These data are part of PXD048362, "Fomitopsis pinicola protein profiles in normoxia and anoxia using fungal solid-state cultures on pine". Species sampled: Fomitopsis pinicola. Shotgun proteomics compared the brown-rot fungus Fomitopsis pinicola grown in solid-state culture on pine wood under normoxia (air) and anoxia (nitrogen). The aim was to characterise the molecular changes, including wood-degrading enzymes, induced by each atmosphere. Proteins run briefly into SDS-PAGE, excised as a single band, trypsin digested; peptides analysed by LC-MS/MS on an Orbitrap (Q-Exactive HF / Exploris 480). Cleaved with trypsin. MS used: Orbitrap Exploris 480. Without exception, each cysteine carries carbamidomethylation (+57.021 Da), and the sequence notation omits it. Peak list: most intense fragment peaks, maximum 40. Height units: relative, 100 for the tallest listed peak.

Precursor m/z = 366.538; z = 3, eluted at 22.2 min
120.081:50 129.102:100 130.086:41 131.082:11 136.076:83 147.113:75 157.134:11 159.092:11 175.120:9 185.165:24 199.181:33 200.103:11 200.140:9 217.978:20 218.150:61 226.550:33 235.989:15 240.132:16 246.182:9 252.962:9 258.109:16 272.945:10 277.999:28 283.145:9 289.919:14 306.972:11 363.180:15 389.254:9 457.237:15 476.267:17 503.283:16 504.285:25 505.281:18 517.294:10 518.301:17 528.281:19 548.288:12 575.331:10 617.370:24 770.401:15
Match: AQKELYFAK (prob. 99%)
Monoisotopic mass: 1096.5917 Da
Share of listed intensity explained: 51%
Observed mass: 1096.592 Da
Residues the ladder does not order: A1-Q2, Y6-F7
What each peak is:
mz,ion
147.113,y1 +K
218.150,y2 +A
528.281,y4 +YF
770.401,y6 +EL
200.103,b2 +AQ
457.237,b4 +KE
129.102,y1-H2O
130.086,y1-NH3
200.140,y2-H2O
120.081,F immonium
136.076,Y immonium